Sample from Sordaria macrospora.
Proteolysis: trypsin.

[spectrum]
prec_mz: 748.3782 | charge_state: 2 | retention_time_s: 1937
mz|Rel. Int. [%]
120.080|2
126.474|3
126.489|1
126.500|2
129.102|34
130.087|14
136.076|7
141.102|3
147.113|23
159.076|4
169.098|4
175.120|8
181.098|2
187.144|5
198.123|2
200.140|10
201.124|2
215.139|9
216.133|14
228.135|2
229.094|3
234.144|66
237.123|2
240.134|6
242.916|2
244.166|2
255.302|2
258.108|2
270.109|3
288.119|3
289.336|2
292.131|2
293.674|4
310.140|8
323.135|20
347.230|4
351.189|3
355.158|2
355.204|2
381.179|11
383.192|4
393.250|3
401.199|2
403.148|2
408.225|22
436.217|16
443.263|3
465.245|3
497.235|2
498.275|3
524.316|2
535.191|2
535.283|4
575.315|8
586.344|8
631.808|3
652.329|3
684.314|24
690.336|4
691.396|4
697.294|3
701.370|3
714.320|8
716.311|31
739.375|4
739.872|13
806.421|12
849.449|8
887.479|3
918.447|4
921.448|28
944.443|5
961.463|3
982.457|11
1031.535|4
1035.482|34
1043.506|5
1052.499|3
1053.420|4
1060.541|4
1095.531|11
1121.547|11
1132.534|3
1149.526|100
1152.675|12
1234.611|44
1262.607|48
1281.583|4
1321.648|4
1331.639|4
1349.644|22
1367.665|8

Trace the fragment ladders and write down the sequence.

Charge 2+ and m/z 748.3782 put the neutral mass of the precursor at 1494.742 Da.

y series from the C-terminal end, starting value H2O + H+ (19.018):
y1 147.113: +128.095 = K
y2 234.144: +87.031 = S
y3 347.230: +113.086 = L/I
y5 575.315: +228.085 = a gap that fits M + P, or N + N (order open)
y6 690.336: +115.021 = D
y8 961.463: +271.127 = a gap that fits D + R (order open)
y9 1060.541: +99.078 = V
From the last y ion to the whole peptide (MH+): 435.21 = a gap (residues unknown)

In the b series, reading runs from the N-terminus and begins at a proton (1.007):
b(n) 323.135: +322.128 = a gap (residues unknown)
b(n) 436.217: +113.082 = L/I
b(n) 535.283: +99.066 = V
b(n) 691.396: +156.113 = R
b(n) 806.421: +115.025 = D
b(n) 921.448: +115.027 = D
b(n) 1035.482: +114.034 = N
b(n) 1149.526: +114.044 = N
b(n) 1262.607: +113.081 = L/I
b(n) 1349.644: +87.037 = S
From the last b ion up to MH+ less water: 128.09 = K

From these steps alone: <322.128>LVRDDNNLSK. L is written for L/I.

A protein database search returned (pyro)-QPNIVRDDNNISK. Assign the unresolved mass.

- (pyro)-QPN: calculated 322.128, observed 322.128
The peptide's calculated mass is 1494.743 Da.

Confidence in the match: 0.99
Ion assignments: 129.102 = y1-18 | 130.087 = y1-17 | 147.113 = y1 | 181.098 = a2 | 200.140 = NI-28 internal | 201.124 = IS internal | 216.133 = y2-18 | 228.135 = NI internal | 229.094 = NN internal | 234.144 = y2 | 323.135 = b3 | 347.230 = y3 | 408.225 = a4 | 436.217 = b4 | 443.263 = y4-18 | 535.283 = b5 | 575.315 = y5 | 631.808 = b11^2 | 690.336 = y6 | 691.396 = b6 | 739.375 = precursor-18^2 | 739.872 = precursor-17^2 | 806.421 = b7 | 921.448 = b8 | 944.443 = y8-17 | 961.463 = y8 | 1035.482 = b9 | 1043.506 = y9-17 | 1060.541 = y9 | 1149.526 = b10 | 1234.611 = a11 | 1262.607 = b11 | 1321.648 = a12 | 1331.639 = b12-18 | 1349.644 = b12 | 1367.665 = y12-17